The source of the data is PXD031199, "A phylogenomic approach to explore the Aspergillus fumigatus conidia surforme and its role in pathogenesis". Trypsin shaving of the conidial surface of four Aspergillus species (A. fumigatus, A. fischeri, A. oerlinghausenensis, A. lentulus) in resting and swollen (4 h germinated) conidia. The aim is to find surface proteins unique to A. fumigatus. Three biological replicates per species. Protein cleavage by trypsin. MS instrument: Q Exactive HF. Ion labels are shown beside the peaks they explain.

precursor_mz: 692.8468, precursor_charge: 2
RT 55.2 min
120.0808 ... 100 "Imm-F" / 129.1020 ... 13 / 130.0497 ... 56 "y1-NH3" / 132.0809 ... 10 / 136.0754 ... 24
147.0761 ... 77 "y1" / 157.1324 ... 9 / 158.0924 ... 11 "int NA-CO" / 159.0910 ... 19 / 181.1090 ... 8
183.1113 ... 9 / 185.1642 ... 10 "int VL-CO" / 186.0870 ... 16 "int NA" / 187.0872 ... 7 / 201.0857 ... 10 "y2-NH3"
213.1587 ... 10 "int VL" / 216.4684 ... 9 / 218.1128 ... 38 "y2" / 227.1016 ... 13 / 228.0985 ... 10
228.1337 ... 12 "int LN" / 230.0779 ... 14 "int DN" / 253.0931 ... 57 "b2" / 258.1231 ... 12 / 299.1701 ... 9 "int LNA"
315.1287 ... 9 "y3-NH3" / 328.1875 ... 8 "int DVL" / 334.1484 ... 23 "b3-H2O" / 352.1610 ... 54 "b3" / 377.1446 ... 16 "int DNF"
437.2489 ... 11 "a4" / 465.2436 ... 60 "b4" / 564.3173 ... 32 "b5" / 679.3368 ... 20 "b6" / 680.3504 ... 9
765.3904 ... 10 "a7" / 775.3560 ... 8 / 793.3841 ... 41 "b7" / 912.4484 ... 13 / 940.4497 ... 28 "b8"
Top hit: HDVLVDNFLNAQ (0.99)
PTMs: none; Formula: C61H93N17O20; Calculated mass: 1383.6783 Da; Precursor mass error: +0.6 ppm; Intensity explained: 81%; Cleavages seen: 9 of 11; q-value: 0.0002; Order not fixed by the main ion series: H1-D2, L9-N10